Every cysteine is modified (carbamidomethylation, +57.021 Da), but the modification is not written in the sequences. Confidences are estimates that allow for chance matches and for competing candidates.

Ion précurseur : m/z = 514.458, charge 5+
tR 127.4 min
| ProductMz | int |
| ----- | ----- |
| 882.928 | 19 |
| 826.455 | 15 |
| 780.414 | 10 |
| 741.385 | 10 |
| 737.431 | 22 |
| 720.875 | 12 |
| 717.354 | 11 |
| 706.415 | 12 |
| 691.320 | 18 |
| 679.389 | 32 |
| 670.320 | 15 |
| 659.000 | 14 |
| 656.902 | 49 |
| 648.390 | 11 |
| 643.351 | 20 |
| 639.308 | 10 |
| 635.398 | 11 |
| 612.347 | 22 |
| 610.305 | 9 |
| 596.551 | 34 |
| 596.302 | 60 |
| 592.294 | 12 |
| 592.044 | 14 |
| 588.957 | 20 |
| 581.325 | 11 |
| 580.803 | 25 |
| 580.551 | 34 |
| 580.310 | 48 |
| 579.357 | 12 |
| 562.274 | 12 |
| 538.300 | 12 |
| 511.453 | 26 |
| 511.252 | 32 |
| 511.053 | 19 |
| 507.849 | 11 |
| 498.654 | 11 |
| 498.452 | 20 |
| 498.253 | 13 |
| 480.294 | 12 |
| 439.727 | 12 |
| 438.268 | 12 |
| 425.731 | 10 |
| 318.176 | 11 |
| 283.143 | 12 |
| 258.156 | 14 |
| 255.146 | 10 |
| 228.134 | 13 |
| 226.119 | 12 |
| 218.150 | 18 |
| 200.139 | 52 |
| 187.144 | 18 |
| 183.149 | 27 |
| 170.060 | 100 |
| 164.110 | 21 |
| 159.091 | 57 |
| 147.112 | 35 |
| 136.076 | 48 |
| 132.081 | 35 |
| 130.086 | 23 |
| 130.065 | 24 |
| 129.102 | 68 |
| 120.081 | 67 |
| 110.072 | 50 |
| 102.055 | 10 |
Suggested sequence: WLRNIDEHANEDVERM(ox)LLGNK 60%
Marked peaks: 102.06 -> Imm-E, 110.07 -> Imm-H, 129.10 -> y1-H2O, 130.09 -> y1-NH3, 147.11 -> y1, 159.09 -> Imm-W, 318.18 -> y3, 438.27 -> b3-H2O, 511.05 -> prec-NH3^5, 511.25 -> prec-NH3^5 13C, 511.45 -> prec-NH3^5 13C2, 538.30 -> y9++, 717.35 -> y12++, 780.41 -> b6-H2O

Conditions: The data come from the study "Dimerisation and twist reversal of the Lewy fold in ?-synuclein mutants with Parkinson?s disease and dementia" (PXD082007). Material from Homo sapiens was analysed. Proteins were cut into peptides with trypsin. Fragmented using HCD.